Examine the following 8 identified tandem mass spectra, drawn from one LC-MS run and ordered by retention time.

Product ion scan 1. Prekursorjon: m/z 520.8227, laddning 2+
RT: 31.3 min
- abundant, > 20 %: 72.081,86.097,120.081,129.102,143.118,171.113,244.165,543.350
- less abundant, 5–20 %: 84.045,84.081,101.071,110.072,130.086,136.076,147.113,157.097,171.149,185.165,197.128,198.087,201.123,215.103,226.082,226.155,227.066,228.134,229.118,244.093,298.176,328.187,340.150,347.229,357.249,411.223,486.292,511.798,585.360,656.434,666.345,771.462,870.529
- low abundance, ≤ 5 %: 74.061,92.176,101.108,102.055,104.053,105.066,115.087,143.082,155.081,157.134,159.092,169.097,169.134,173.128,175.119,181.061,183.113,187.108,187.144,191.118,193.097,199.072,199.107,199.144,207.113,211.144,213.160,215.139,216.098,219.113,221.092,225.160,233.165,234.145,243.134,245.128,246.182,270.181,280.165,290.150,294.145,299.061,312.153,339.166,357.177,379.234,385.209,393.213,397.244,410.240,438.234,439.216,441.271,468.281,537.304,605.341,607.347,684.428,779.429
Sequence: AVVDIPVTVK
P(correct): 0.99
Cleavages seen: 7 of 9
Species: Aliivibrio salmonicida
Peak labels: 72.081 (V immonium) | 86.097 (L/I immonium) | 143.118 (a2) | 129.102 (y1-18) | 171.113 (b2) | 543.350 (y5) | 147.113 (y1) | 84.081 (K-17 immonium) | 347.229 (y3) | 130.086 (y1-17) | 328.187 (internal VDI) | 229.118 (internal DI) | 171.149 (internal VV-28) | 771.462 (y7) | 656.434 (y6) | 215.103 (internal VD) | 298.176 (internal PVT) | 197.128 (internal PV) | 870.529 (y8) | 201.123 (internal VT) | 199.144 (internal VV) | 280.165 (internal PVT-18) | 169.134 (internal PV-28) | 187.108 (internal VD-28) | 183.113 (internal VT-18) | 101.108 (K immonium) | 74.061 (T immonium) | 397.244 (internal PVTV) | 270.181 (b3) | 211.144 (internal IP) | 246.182 (y2) | 385.209 (b4) | 173.128 (internal VT-28)
Likely co-fragmented peptide: QDLVVEIPK, 2+, precursor 520.80. Ions: 244.093 (b2) | 244.165 (y2) | 357.177 (b3) | 357.249 (y3) | 486.292 (y4) | 585.360 (y5) | 684.428 (y6)

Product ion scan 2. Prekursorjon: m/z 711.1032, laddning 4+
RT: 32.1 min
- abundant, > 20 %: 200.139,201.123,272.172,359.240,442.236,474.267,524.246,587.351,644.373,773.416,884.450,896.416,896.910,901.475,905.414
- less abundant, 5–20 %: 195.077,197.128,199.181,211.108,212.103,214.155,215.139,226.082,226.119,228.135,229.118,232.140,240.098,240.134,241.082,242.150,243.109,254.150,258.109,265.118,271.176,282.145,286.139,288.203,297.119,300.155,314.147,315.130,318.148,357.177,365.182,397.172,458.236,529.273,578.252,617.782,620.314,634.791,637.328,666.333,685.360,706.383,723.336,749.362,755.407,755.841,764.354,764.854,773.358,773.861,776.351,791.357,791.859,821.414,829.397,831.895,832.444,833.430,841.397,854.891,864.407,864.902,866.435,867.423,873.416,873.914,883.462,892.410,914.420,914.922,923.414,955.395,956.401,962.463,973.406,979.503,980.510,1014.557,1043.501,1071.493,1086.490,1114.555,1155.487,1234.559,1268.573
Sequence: EVANQIGTVHHEM[+15.9949]TYTIQEGLDAIR
P(correct): 0.90
Cleavages seen: 10 of 24
Species: Aliivibrio salmonicida
Peak labels: 644.373 (y6) | 773.416 (y7) | 474.267 (y4) | 359.240 (y3) | 901.475 (y8) | 905.414 (b16-18^2+) | 201.123 (a2) | 884.450 (y8-17) | 442.236 (y8-18^2+) | 524.246 (b5-18) | 587.351 (y5) | 229.118 (b2) | 242.150 (internal QI) | 288.203 (y2) | 258.109 (internal QE) | 297.119 (internal QEG-18) | 243.109 (internal NQ) | 240.098 (internal QE-18) | 914.922 (b16^2+ M+1) | 314.147 (internal ANQ) | 755.407 (y7-18) | 214.155 (internal QI-28) | 773.861 (b14-18^2+ M+1) | 197.128 (internal TI-18) | 211.108 (b2-18) | 282.145 (b3-18) | 286.139 (internal GLD) | 300.155 (b3) | 773.358 (b14-18^2+) | 215.139 (internal TI) | 397.172 (b4-17) | 883.462 (y8-18) | 1014.557 (y9) | 357.177 (internal GLDA) | 637.328 (b6-18) | 854.891 (b15-18^2+) | 271.176 (y2-17) | 914.420 (b16^2+) | 315.130 (internal QEG) | 265.118 (internal TY)

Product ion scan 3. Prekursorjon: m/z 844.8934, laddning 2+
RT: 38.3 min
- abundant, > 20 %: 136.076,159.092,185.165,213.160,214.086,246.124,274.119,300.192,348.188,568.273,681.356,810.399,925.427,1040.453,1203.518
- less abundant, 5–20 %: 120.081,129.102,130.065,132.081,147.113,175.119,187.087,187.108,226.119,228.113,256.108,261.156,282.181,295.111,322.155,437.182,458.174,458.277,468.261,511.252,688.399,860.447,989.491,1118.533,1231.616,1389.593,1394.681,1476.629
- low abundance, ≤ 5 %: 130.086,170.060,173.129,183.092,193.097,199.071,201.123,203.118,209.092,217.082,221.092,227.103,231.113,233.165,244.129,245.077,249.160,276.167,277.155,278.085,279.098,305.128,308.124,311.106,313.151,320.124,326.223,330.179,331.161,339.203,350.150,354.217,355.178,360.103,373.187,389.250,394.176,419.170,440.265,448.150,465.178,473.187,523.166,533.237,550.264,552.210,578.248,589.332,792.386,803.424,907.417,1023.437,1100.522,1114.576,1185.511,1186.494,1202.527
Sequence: FM[+15.9949]YLEEGDVAEITR
P(correct): 0.90
Cleavages seen: 11 of 13
Species: Aliivibrio salmonicida
Peak labels: 136.076 (Y immonium) | 295.111 (b2) | 120.081 (F immonium) | 1118.533 (y10) | 860.447 (y8) | 458.174 (b3) | 989.491 (y9) | 1394.681 (y12) | 1231.616 (y11) | 688.399 (y6) | 175.119 (y1) | 389.250 (y3) | 394.176 (b3-64) | 231.113 (b2-64) | 589.332 (y5) | 276.167 (y2) | 803.424 (y7) | 1100.522 (y10-18)

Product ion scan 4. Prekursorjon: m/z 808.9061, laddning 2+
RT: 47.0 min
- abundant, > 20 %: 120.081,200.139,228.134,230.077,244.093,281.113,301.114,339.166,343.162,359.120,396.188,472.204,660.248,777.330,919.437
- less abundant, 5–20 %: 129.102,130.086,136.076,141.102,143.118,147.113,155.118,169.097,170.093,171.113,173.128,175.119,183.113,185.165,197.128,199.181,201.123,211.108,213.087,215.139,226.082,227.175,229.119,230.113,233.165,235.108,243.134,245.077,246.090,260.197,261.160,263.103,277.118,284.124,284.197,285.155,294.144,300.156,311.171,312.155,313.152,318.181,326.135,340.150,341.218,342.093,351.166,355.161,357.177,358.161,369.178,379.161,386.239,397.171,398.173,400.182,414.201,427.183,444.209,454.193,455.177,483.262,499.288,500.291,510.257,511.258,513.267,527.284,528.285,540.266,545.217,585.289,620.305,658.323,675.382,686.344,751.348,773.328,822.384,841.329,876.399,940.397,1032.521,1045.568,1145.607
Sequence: INDELLPAMNMDLK
P(correct): 0.99
Cleavages seen: 10 of 13
Species: Aliivibrio salmonicida
Peak labels: 919.437 (y8) | 228.134 (b2) | 472.204 (b4) | 359.120 (internal NDE) | 200.139 (a2) | 343.162 (b3) | 660.248 (internal PAMNMD) | 129.102 (y1-18) | 1032.521 (y9) | 455.177 (b4-17) | 358.161 (internal DEL) | 147.113 (y1) | 260.197 (y2) | 585.289 (b5) | 211.108 (b2-17) | 620.305 (y5) | 130.086 (y1-17) | 751.348 (y6) | 326.135 (b3-17) | 1145.607 (y10) | 454.193 (b4-18) | 444.209 (a4) | 340.150 (internal DEL-18) | 822.384 (y7)

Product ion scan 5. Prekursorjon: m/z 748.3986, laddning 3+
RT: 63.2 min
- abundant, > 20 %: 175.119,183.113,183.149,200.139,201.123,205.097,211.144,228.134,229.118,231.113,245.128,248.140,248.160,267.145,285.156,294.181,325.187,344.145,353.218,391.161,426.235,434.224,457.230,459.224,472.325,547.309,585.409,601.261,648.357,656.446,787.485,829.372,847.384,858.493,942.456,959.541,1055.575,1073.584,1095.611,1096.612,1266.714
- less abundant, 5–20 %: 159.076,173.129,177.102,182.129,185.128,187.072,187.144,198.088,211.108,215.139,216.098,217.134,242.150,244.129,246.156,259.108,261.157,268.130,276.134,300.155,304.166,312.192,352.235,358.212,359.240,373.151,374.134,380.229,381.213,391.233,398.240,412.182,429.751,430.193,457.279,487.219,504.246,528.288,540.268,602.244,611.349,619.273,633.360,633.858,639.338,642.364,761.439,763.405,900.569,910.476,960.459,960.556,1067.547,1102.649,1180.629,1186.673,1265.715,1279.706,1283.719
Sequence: QFDIDLDLPLNTPITIGETK
P(correct): 0.99
Cleavages seen: 15 of 19
Species: Aliivibrio salmonicida
Peak labels: 858.493 (y8) | 325.187 (internal PLN) | 829.372 (b7-18) | 344.145 (internal DID) | 648.357 (y6) | 434.224 (y4) | 1073.584 (y10) | 248.160 (y2) | 847.384 (b7) | 426.235 (internal PLNT) | 959.541 (y9) | 942.456 (b8-18) | 1055.575 (y10-18) | 601.261 (b5-18) | 294.181 (internal TPI-18) | 457.230 (internal DIDL) | 248.140 (a2) | 547.309 (y5) | 391.161 (b3) | 633.858 (y12-18^2+ M+1) | 960.459 (b8) | 374.134 (b3-17) | 259.108 (b2-17) | 487.219 (b4-17) | 1283.719 (y12) | 1265.715 (y12-18) | 602.244 (b5-17) | 373.151 (b3-18) | 633.360 (y12-18^2+) | 619.273 (b5) | 1186.673 (y11) | 761.439 (y7) | 312.192 (internal TPI) | 429.751 (y8^2+) | 504.246 (b4) | 300.155 (internal IGE) | 276.134 (b2) | 528.288 (y10-18^2+) | 642.364 (y12^2+)

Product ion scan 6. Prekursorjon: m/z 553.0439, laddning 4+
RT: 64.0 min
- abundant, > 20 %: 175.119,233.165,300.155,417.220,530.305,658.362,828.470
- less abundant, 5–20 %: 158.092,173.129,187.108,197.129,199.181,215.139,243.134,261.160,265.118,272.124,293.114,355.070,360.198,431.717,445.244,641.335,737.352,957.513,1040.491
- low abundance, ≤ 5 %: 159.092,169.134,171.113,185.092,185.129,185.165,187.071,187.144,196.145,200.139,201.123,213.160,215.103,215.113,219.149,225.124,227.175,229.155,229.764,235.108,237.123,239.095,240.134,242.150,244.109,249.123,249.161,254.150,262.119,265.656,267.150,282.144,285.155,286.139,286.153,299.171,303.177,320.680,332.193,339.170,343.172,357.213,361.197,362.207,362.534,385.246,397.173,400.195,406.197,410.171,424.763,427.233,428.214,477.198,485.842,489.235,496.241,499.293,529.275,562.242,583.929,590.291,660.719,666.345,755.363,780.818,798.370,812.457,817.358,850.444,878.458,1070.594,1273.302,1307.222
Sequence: LFTTYELGDVLEGLQIGGGAR
P(correct): 0.99
Cleavages seen: 13 of 20
Species: Aliivibrio salmonicida
Peak labels: 417.220 (y5) | 530.305 (y6) | 828.470 (y9) | 658.362 (y7) | 175.119 (y1) | 300.155 (internal ELG) | 233.165 (a2) | 360.198 (y4) | 957.513 (y10) | 243.134 (internal EL) | 261.160 (b2) | 215.139 (internal EL-28) | 293.114 (internal YE) | 272.124 (internal GDV) | 641.335 (y7-17) | 737.352 (b6-18) | 187.108 (internal DV-28) | 265.118 (internal TY) | 445.244 (b4-18) | 158.092 (y1-17) | 1040.491 (b9) | 171.113 (internal LG) | 282.144 (internal ELG-18) | 187.071 (internal EG) | 185.165 (internal VL-28) | 286.139 (internal LGD) | 400.195 (y5-17) | 237.123 (internal TY-28) | 1070.594 (y11) | 242.150 (internal LQ) | 215.103 (internal DV) | 303.177 (y3) | 265.656 (y6^2+) | 755.363 (b6) | 225.124 (internal EL-18) | 362.207 (b3) | 406.197 (internal YEL) | 213.160 (internal VL) | 249.123 (internal FT) | 343.172 (y4-17) | 299.171 (internal GLQ) | 286.153 (y3-17) | 285.155 (internal IGGG) | 428.214 (internal EGLQ)

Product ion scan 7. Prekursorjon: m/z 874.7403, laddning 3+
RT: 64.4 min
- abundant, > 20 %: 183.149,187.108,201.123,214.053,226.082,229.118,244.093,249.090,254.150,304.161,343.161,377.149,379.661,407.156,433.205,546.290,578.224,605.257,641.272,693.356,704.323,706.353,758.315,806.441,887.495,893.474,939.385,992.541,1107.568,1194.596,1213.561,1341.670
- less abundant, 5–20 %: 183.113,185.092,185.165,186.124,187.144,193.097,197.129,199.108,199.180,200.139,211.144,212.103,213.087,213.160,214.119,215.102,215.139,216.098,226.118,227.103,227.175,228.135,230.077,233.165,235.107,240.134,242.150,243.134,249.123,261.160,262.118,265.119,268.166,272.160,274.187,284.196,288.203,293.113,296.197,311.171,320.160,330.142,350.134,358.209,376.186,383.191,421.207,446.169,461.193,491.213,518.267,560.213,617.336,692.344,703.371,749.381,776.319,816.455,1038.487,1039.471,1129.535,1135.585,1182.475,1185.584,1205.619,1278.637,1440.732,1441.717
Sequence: TM[+15.9949]QSNPTYENVFSDVSLFLEER
P(correct): 0.99
Cleavages seen: 16 of 21
Species: Aliivibrio salmonicida
Peak labels: 1341.670 (y11) | 893.474 (y7) | 1194.596 (y10) | 693.356 (y5) | 578.224 (b5) | 304.161 (y2) | 992.541 (y8) | 806.441 (y6) | 1107.568 (y9) | 433.205 (y3) | 546.290 (y4) | 201.123 (internal SL) | 704.323 (internal PTYENV) | 377.149 (b3) | 605.257 (internal PTYEN) | 244.093 (internal EN) | 939.385 (b8) | 226.082 (internal EN-18) | 758.315 (b7-18) | 187.108 (internal VS) | 249.090 (b2) | 343.161 (internal ENV) | 407.156 (internal YEN) | 1182.475 (b10) | 776.319 (b7) | 491.213 (internal PTYE) | 350.134 (internal FSD) | 235.107 (internal FS) | 560.213 (b5-18) | 233.165 (internal LF-28) | 1440.732 (y12) | 214.119 (internal NV) | 293.113 (internal YE) | 186.124 (internal NV-28) | 243.134 (internal LE) | 216.098 (internal QS) | 212.103 (internal NP) | 261.160 (internal LF) | 183.113 (internal SL-18) | 199.108 (internal PT) | 446.169 (b4-18) | 215.139 (internal LE-28) | 330.142 (internal QSN) | 265.119 (internal TY) | 185.092 (b2-64) | 215.102 (internal DV)

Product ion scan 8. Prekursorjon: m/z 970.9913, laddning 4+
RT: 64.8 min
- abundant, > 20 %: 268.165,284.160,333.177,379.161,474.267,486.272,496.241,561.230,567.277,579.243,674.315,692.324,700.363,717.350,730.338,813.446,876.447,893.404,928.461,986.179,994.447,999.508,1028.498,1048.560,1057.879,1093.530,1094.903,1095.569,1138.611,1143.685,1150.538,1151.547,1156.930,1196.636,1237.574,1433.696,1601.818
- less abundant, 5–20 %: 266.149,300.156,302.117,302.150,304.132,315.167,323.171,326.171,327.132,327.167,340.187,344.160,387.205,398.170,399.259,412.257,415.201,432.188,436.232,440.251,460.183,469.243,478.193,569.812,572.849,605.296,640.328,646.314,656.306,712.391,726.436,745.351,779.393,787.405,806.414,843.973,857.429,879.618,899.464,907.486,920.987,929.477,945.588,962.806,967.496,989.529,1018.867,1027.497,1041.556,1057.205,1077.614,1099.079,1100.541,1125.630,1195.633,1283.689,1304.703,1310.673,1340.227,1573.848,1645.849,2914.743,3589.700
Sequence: SGDFATIIALVENNRPIM[+15.9949]GVVYAPVSGVTYYAYEGK
P(correct): 0.90
Cleavages seen: 15 of 35
Species: Aliivibrio salmonicida
Peak labels: 1433.696 (y13) | 730.338 (y6) | 1237.574 (y11) | 994.447 (y8) | 496.241 (y4) | 674.315 (b7-18) | 1151.547 (y10 M+1) | 561.230 (b6-18) | 567.277 (y5) | 893.404 (y7) | 1150.538 (y10) | 268.165 (internal APV) | 717.350 (y13^2+) | 284.160 (internal PVS) | 692.324 (b7) | 876.447 (b9) | 333.177 (y3) | 999.508 (b19-18^2+) | 1601.818 (b15) | 579.243 (b6) | 440.251 (internal PVSGV) | 266.149 (internal PVS-18) | 478.193 (b5) | 315.167 (y3-18) | 787.405 (b8-18) | 1099.079 (b21-17^2+) | 415.201 (internal PIM[+15.9949]G) | 304.132 (internal M[+15.9949]GV) | 989.529 (b10) | 398.170 (internal YYA) | 460.183 (b5-18) | 327.132 (internal YY) | 399.259 (internal ATII)

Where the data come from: Species sampled: Aliivibrio salmonicida LFI1238. The study tests whether the fish pathogen Aliivibrio salmonicida LFI1238 can degrade and use chitin despite gene decay in its chitinolytic pathway. Proteomics was done on cultures grown on beta-chitin as the sole carbon source, split into supernatant, cell pellet and substrate-bound fractions, to detect the chitinase and lytic polysaccharide monooxygenases. Experimental condition: strain: LFI1238; medium: minimal medium with 1% beta-chitin as sole carbon source; time: mid-exponential phase. Proteins were proteolysed with trypsin. The fragmentation method was HCD, and the measurements were made on Q Exactive.